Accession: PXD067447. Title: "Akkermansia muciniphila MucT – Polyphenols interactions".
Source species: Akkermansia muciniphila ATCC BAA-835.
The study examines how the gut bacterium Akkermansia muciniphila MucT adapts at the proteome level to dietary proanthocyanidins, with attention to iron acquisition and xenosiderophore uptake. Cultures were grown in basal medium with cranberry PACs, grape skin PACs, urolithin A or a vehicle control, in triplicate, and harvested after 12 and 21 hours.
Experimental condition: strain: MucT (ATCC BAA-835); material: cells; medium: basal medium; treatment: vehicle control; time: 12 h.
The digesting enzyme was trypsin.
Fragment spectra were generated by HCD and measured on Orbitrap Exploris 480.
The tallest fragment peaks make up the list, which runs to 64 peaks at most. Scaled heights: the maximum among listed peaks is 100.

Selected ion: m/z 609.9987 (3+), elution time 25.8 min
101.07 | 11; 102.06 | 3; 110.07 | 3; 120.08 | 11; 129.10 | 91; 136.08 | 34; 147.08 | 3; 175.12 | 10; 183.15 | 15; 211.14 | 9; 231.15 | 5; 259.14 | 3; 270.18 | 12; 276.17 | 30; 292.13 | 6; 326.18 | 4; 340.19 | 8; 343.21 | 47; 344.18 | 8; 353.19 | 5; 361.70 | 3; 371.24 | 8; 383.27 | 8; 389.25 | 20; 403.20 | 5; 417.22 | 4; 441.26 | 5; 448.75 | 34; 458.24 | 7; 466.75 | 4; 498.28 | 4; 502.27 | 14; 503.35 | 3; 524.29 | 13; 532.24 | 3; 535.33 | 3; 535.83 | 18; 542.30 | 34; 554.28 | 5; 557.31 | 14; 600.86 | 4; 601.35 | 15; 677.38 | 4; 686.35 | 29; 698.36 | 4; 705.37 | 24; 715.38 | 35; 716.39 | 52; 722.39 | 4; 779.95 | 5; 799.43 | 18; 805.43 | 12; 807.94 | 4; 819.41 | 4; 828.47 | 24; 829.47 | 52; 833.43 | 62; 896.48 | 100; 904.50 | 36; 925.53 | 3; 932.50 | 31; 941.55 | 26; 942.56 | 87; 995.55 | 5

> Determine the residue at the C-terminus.
It is arginine (R).

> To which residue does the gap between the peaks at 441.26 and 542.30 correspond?
The gap comes to 101.04. The residue that fits is threonine (T), residue mass 101.05.

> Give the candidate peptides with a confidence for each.
RVGGATYQVPLEVDPAR (very high, 99%)

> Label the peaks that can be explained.
175.12 (y1), 343.21 (y3), 458.24 (y4), 557.31 (y5), 686.35 (y6), 799.43 (y7), 896.48 (y8), 448.75 (y8²⁺), 995.55 (y9), 498.28 (y9²⁺), 441.26 (b5), 542.30 (b6), 705.37 (b7), 353.19 (b7²⁺), 833.43 (b8), 417.22 (b8²⁺), 932.50 (b9), 466.75 (b9²⁺), 326.18 (y3-NH3), 120.08 (b2-NH3²⁺), 524.29 (b6-H2O), 344.18 (b7-H2O²⁺), 677.38 (a7), 805.43 (a8), 904.50 (a9), 183.15 (int. PL-CO), 211.14 (int. PL), 292.13 (int. YQ), 340.19 (int. PLE), 554.28 (int. PLEVD), 101.07 (imm Q), 102.06 (imm E), 136.08 (imm Y)
Apparently also in the isolation window: FKLINVVNNR, 2+, precursor 608.86. Ions: 276.17 (b2), 389.25 (b3), 403.20 (y3), 601.35 (y5), 715.38 (y6), 828.47 (y7), 941.55 (y8)